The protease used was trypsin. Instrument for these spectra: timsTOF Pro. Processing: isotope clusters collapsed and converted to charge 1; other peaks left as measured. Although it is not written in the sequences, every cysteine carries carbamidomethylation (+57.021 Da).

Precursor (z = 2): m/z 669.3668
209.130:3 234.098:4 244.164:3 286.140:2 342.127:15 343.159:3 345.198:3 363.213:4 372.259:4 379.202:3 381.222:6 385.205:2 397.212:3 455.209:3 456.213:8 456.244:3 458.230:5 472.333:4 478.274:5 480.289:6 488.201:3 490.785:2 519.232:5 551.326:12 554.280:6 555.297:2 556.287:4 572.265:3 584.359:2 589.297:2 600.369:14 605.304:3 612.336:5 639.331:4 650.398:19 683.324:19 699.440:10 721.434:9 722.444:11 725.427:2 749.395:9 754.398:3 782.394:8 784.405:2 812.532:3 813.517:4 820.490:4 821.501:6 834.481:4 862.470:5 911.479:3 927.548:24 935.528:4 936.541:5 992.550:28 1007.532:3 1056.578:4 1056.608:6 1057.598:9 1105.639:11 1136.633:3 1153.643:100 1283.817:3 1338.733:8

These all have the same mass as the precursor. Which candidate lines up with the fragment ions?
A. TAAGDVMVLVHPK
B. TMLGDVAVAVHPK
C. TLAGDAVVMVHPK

B, which is TMLGDVAVAVHPK. Per candidate, the matched b and y ions number 3 for A, 10 for B and 4 for C.

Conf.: near certain, 99%
Peaks accounted for: 244.164 (y2) | 286.140 (int. LGD) | 343.159 (int. GDVA) | 363.213 (y3-H2O) | 381.222 (y3) | 385.205 (int. LGDV) | 480.289 (y4) | 551.326 (y5) | 650.398 (y6) | 721.434 (y7) | 820.490 (y8) | 935.528 (y9) | 992.550 (y10) | 1105.639 (y11)